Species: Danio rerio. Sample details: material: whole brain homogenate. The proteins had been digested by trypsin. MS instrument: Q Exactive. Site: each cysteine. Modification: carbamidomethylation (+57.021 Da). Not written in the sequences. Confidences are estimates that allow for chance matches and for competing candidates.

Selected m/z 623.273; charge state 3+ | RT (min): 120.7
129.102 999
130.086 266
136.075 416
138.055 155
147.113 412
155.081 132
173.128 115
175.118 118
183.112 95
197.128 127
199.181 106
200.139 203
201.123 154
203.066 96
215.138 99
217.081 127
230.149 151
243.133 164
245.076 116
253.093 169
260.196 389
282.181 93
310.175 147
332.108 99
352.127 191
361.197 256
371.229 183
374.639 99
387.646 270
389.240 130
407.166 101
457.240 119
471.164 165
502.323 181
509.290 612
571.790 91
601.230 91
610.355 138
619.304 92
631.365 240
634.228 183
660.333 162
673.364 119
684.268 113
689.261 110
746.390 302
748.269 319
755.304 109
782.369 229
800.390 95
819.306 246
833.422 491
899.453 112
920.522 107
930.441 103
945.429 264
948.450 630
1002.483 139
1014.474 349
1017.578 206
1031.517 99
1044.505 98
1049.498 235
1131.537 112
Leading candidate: AM(+15.99)HDYNATDSDELELK (confident)
Mods: oxidation on M2
Molecular formula: C77H118N20O32S
Matched intensity: 51%
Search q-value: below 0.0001
Source protein: Myc box-dependent-interacting protein 1 (bin1a, A0A8M3B2G2)
Neutral mass: 1866.797 Da
Residues whose order the peaks leave open: A1-D4
Interpreted peaks: 129.102: y1-18, 130.086: y1-17, 136.075: Imm-Y, 147.113: y1, 155.081: b2-64, 260.196: y2, 332.108: int(SDE), 371.229: y3-18, 374.639: b6^2+, 389.240: y3, 407.166: b4-64, 471.164: b4, 502.323: y4, 631.365: y5, 634.228: b5, 684.268: b6-64, 746.390: y6, 748.269: b6, 755.304: b7-64, 819.306: b7, 833.422: y7, 930.441: y8-18, 948.450: y8, 1049.498: y9